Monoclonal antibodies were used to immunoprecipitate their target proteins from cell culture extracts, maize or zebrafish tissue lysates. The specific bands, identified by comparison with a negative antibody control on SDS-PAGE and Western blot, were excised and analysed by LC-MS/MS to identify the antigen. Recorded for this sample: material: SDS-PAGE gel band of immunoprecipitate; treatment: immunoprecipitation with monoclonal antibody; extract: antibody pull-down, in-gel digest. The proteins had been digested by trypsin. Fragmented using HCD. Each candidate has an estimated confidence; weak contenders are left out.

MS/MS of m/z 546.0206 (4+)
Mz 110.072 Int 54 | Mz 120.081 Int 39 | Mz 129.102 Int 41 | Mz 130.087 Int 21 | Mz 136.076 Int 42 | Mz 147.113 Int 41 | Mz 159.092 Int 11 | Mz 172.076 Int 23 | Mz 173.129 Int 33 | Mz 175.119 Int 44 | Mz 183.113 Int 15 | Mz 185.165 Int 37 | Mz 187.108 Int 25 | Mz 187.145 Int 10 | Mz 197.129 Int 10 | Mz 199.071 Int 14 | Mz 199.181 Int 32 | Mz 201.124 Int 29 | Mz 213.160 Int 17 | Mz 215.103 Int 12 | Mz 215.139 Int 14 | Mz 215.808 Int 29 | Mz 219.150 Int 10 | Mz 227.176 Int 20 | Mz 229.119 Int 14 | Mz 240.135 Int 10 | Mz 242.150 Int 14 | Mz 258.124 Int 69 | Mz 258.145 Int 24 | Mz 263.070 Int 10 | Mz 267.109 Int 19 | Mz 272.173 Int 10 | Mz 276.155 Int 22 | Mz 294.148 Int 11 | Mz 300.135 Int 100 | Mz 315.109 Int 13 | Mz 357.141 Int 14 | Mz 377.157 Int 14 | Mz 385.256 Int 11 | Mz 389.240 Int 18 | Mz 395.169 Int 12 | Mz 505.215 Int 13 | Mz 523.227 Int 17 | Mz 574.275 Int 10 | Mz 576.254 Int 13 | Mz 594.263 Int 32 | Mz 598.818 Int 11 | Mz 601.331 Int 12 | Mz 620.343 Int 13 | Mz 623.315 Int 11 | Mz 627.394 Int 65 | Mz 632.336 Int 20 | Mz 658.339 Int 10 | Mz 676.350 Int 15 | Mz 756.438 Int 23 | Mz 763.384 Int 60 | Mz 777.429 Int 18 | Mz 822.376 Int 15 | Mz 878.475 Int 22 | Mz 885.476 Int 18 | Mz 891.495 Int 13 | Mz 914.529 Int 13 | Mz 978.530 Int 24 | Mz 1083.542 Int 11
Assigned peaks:
* 175.119 = y1 +R
* 627.394 = y5
* 756.438 = y6 +E
* 885.476 = y7 +E
* 574.275 = y9(2+) +DM(+15.99)
* 267.109 = b2 +EH
* 395.169 = b3 +Q
* 523.227 = b4 +Q
* 594.263 = b5 +A
* 822.376 = b7 +LD
* 1083.542 = y9-64
* 377.157 = b3-18
* 505.215 = b4-18
* 576.254 = b5-18
* 110.072 = immonium H
Candidate: EHQQALDVLDM(+15.99)EEPINKR 0.99
Mods: oxidation on M11 | Chemical formula: C91H149N27O33S | Calculated mass: 2180.0532 Da | Share of listed intensity explained: 25% | Bond coverage: 10 of 17 | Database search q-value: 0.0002 | Taxon: Homo sapiens | Measured neutral mass: 2180.053 Da | Order not shown by the fragments: E1-H2, L6-D7, V8-L9, D10-M11, P14-K17